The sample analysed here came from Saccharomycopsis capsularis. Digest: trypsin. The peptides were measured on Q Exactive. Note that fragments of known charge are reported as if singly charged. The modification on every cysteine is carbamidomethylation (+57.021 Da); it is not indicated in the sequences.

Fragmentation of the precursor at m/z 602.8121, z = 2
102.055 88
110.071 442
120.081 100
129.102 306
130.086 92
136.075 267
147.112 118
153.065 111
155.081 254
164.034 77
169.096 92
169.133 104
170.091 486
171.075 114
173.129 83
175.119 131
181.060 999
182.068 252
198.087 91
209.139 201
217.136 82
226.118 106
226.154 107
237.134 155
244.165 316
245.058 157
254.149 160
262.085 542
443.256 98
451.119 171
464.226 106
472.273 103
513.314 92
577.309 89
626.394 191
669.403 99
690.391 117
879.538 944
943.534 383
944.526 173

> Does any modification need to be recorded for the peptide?
Yes, it carries oxidation on M2 and oxidation on M9.

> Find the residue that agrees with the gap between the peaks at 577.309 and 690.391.
Between the peaks lies a gap of 113.082, matching leucine or isoleucine (L/I), for which the residue mass is 113.084.

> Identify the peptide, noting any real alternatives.
#1 NM[Oxidation]PGVLIAM[Oxidation]AR (near certain)

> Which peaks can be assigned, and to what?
[(175.119, "y(1)"), (198.087, "b(2)-CH4SO"), (245.058, "b(2)-NH3"), (262.085, "b(2)"), (464.226, "y(4)"), (472.273, "y(9)^2"), (513.314, "y(5)-CH4SO"), (577.309, "y(5)"), (626.394, "y(6)-CH4SO"), (690.391, "y(6)"), (879.538, "y(9)-CH4SO"), (943.534, "y(9)")]